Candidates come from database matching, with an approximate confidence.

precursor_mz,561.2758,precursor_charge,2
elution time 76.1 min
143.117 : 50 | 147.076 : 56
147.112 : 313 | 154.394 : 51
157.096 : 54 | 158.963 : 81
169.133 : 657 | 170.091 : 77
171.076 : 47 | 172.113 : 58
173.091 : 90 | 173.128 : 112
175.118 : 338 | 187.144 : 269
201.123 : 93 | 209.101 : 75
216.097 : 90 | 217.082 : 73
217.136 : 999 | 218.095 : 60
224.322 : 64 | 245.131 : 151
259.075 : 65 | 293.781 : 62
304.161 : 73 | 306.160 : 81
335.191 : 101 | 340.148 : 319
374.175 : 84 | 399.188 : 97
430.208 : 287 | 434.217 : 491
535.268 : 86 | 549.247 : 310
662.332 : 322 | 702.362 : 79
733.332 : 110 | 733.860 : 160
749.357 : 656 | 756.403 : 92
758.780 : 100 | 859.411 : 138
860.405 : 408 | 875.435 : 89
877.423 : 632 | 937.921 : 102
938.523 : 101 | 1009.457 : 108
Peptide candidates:
1. LMQSLDQMR (high)
PTMs: none
Molecular formula: C45H80N14O15S2
Precursor error: +0.1 ppm
Bond coverage: 7 of 8
From protein: Polysaccharide biosynthesis protein (B9G79_10490, A0A1Z3N944)
Organism: Bdellovibrio bacteriovorus
Measured neutral mass: 1120.537 Da
Order not fixed by the main ion series: L1-M2
Assigned peaks: 173.128 internal-SL-28; 175.118 y1; 201.123 internal-SL; 216.097 internal-QS; 217.136 a2; 245.131 b2; 306.160 y2; 430.208 y7-18^2+; 434.217 y3; 549.247 y4; 662.332 y5; 749.357 y6; 859.411 y7-18; 860.405 y7-17; 877.423 y7

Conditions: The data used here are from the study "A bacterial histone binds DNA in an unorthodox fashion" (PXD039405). The sample: organism: Bdellovibrio bacteriovorus; material: cells; extract: whole cell extract; method: Q Exactive, HCD, 120 min gradient. The protease used was trypsin. Note that fragmentation was by HCD.